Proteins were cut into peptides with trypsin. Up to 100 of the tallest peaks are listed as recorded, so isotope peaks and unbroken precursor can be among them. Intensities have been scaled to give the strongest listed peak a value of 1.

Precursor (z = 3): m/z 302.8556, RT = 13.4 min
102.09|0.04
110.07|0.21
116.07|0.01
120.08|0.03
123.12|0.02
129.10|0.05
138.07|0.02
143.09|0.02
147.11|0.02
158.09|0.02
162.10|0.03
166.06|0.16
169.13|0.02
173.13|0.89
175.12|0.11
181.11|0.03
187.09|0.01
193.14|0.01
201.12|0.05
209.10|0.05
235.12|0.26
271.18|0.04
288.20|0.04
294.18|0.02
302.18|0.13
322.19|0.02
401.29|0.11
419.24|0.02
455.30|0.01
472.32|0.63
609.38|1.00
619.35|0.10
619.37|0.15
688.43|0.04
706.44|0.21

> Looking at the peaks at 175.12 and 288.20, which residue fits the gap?
Difference 113.08, in line with leucine or isoleucine (L/I) (residue mass 113.08).

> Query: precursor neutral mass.
It comes to 905.545 Da, via (m/z − 1.00728) × 3.

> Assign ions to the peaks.
175.12,y1
288.20,y2
401.29,y3
472.32,y4
609.38,y5
706.44,y6
201.12,b2
619.35,b6
158.09,y1-NH3
271.18,y2-NH3
455.30,y4-NH3
173.13,a2
181.11,internal-HA-CO
209.10,internal-HA
235.12,internal-PH
322.19,internal-HAI
419.24,internal-LPHA
110.07,Imm-H

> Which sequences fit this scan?
SLPHAILR
Probability: 0.99

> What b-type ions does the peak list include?
b2 and b6.

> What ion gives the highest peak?
The peak at m/z 609.38 comes from y5, that is, the last 5 residues (HAILR), charge 1+.